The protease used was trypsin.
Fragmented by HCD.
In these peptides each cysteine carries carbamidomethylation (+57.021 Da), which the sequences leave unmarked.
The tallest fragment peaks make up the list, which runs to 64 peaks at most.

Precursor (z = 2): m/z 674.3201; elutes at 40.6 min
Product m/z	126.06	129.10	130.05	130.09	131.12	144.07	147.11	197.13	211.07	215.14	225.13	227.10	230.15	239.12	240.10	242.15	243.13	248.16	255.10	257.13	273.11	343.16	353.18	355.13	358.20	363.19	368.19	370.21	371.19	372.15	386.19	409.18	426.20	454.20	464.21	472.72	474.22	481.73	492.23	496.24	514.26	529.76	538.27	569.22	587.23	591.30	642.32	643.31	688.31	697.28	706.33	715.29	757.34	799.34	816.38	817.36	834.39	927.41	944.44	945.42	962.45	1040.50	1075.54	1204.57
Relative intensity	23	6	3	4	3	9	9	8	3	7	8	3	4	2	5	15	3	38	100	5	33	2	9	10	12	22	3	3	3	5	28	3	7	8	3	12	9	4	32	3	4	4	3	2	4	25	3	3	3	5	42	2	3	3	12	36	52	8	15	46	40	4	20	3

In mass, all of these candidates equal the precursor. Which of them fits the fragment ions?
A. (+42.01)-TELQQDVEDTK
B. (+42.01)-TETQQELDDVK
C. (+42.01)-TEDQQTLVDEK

(+42.01)-TELQQDVEDTK, option A. Matched fragment ions of the b and y series: 18 for A, 6 for B and 6 for C.

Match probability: 99%
Fragment assignments: y1-H2O at 129.10, y1-NH3 at 130.09, b1 at 144.07, y1 at 147.11, int(EL-CO) at 215.14, int(EL-H2O) at 225.13, y2-H2O at 230.15, int(LQ) at 242.15, int(EL) at 243.13, y2 at 248.16, b2-H2O at 255.10, int(QQ) at 257.13, b2 at 273.11, int(QDV) at 343.16, int(ELQ-H2O) at 353.18, a3 at 358.20, y3 at 363.19, b3-H2O at 368.19, int(LQQ) at 370.21, int(ELQ) at 371.19, int(QQD) at 372.15, b3 at 386.19, y8-H2O++ at 472.72, y4-H2O at 474.22, y8++ at 481.73, y4 at 492.23, b4-H2O at 496.24, b4 at 514.26, y9-NH3++ at 529.76, y9++ at 538.27, y5 at 591.30, b5 at 642.32, y6 at 706.33, b6 at 757.34, y7-H2O at 816.38, y7-NH3 at 817.36, y7 at 834.39, y8-H2O at 944.44, y8-NH3 at 945.42, y8 at 962.45, y9 at 1075.54, y10 at 1204.57